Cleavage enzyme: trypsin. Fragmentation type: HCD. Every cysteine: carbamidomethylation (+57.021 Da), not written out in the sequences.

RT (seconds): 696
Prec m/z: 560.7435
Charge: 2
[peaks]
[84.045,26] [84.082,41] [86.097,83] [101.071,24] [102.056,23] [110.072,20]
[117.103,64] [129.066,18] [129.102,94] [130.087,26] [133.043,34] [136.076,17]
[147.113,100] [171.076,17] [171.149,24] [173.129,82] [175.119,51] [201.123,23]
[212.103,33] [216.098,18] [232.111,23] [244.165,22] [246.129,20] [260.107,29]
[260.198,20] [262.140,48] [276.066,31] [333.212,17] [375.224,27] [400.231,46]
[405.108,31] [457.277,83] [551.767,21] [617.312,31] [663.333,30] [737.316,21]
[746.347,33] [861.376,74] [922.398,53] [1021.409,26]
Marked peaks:
147.11,y1
457.28,y4
617.31,y5
746.35,y6
861.38,y7
1021.41,y8
260.11,b2
129.10,y1-H2O
130.09,y1-NH3
232.11,a2
405.11,int CDE
84.05,immonium E-H2O
84.08,immonium K-NH3
102.06,immonium E
133.04,immonium C(cam)
Proposed sequence: VCDECPNVK
Assignment confidence: 0.99
Alternatives: none in contention
Chemical formula: C44H73N13O17S2; Theoretical neutral mass: 1119.4689 Da; Backbone bonds with an ion: 6 of 8; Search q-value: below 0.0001; Neutral mass: 1119.472 Da; Residues the ladder does not order: P6-V8